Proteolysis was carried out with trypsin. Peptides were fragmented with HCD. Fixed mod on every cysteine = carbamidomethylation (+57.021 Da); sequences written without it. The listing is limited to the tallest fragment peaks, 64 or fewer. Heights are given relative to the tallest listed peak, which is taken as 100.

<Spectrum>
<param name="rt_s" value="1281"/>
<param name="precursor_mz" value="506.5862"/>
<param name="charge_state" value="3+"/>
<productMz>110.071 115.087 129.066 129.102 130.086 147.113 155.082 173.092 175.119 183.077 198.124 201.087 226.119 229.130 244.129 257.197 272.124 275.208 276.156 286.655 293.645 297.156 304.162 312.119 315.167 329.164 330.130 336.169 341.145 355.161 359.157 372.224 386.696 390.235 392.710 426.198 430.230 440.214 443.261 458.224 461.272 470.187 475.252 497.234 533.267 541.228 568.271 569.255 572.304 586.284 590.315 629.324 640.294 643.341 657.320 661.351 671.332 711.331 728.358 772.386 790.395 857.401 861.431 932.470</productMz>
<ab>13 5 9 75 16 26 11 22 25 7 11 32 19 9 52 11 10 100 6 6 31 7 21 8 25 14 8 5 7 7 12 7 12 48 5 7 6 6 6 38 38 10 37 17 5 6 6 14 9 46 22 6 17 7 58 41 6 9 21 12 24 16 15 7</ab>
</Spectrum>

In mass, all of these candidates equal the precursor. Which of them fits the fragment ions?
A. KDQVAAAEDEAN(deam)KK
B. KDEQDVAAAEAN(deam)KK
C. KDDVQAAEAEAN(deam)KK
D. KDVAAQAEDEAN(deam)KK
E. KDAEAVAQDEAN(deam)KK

The answer is KDDVQAAEAEAN(deam)KK, option C. Matched fragment ions of the b and y series: 6 for A, 8 for B, 18 for C, 6 for D and 7 for E.

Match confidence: 99%
Peak identities:
ion	m/z
y2	275.208
y1-H2O	129.102
b6	657.320
b2	244.129
y3	390.235
b5	586.284
y6	661.351
y4	461.272
b4	458.224
AE internal	201.087
b5^2	293.645
y1	147.113
AN(deam)K internal	315.167
y7	790.395
AE-CO internal	173.092
y5	590.315
b7	728.358
b2-H2O	226.119
b6-NH3	640.294
b8	857.401
y1-NH3	130.086
y8	861.431
b5-NH3	569.255
b6^2	329.164
y7-H2O	772.386
b3	359.157
y7-H2O^2	386.696
y2-H2O	257.197
AAE internal	272.124
y5-H2O	572.304
b7-NH3	711.331
DDV internal	330.130
AE-H2O internal	183.077
y9	932.470
y6-H2O	643.341
y3-H2O	372.224
b3-H2O	341.145
y5-H2O^2	286.655
a4	430.230
a6	629.324
y4-H2O	443.261
b5-H2O	568.271
b4-H2O	440.214